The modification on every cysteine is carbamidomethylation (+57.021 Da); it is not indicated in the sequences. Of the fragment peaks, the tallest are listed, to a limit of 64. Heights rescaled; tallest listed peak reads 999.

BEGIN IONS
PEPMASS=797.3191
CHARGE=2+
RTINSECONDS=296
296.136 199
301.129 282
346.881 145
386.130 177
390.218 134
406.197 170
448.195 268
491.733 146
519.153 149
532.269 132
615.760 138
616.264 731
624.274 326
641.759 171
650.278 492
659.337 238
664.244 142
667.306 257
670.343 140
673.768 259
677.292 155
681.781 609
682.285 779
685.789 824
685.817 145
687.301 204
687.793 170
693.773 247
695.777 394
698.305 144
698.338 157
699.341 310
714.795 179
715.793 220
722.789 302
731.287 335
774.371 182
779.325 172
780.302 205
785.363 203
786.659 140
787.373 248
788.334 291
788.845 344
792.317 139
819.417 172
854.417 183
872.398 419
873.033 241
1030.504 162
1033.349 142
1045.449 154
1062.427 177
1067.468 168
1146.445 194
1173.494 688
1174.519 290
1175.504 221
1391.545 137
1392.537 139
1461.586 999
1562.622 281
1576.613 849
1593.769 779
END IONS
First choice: YHFLHSSDGEGCAN (99%)
Formula: C67H92N20O24S
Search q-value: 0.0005
Species: Mus musculus
Cleavage: one end was not made by the enzyme
Peak annotations:
301.129 → b2
448.195 → b3
615.760 → b11++
670.343 → a5
695.777 → b12++
698.338 → b5
715.793 → y13++
731.287 → b13++
785.363 → b6
872.398 → b7
1033.349 → y10
1146.445 → y11
1173.494 → b10
1461.586 → b13

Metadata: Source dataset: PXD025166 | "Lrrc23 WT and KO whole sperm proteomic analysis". The sample was taken from Mus musculus. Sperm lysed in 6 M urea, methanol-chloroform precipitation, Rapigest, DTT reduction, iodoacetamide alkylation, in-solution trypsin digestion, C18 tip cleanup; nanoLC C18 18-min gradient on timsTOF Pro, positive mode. Sample details: material: sperm; genotype: wild type; extract: urea lysate, trypsin digest. Proteins were subjected to digestion with trypsin. MS used: timsTOF Pro.